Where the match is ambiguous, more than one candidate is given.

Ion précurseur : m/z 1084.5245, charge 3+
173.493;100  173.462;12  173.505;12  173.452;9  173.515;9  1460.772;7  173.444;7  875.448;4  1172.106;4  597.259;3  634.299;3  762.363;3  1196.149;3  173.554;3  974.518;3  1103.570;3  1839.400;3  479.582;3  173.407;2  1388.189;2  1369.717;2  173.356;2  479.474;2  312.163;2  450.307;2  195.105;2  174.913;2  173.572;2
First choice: MYPTDDSVPLSAGTLDQPLFEVIQEAMQR
Est. probability: 0.90
Modified residues: none | Elemental formula: C142H223N35O48S2 | Calculated mass: 3250.5526 Da | Bonds covered: 7 of 28 | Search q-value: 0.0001 | Order not fixed by the main ion series: M1-V8, P9-Q17, P18-F20, E25-R29
Fragment ions: 634.299 (y5) | 762.363 (y6) | 875.448 (y7) | 974.518 (y8) | 1103.570 (y9) | 1172.106 (y21²⁺) | 1460.772 (y12)

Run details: organism=Sus scrofa. The sample: material: vocal fold; treatment: native (not decellularized). Proteins were subjected to digestion with trypsin. The instrument was Orbitrap Fusion.